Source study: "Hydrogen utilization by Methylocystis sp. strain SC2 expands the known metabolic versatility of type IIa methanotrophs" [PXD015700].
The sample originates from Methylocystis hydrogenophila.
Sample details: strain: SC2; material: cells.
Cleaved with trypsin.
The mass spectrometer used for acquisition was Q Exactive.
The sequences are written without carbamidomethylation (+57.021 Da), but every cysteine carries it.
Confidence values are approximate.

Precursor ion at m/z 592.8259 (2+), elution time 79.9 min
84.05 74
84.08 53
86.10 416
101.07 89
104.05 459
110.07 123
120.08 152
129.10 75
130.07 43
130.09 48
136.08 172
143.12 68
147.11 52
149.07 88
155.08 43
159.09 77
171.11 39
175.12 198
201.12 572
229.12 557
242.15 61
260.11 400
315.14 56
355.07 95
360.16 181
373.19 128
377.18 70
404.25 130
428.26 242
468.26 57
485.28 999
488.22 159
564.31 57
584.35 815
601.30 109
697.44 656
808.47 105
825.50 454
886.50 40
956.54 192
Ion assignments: 175.12 is y1, 428.26 is y4, 485.28 is y5, 584.35 is y6, 697.44 is y7, 825.50 is y8, 956.54 is y9, 229.12 is b2, 360.16 is b3, 488.22 is b4, 601.30 is b5, 468.26 is y5-NH3, 808.47 is y8-NH3, 201.12 is a2, 155.08 is internal-GP, 242.15 is internal-QL, 260.11 is internal-MQ, 373.19 is internal-LMQ, 84.05 is Q-NH3 immonium, 86.10 is L/I immonium, 101.07 is Q immonium, 104.05 is M immonium
Best hit: DLMQLVGPGVR (confidence 99%)
Elemental formula: C51H89N15O15S
Calculated mass: 1183.6383 Da
Precursor error: -0.9 ppm
Explained intensity: 83%
Bond coverage: 7 of 10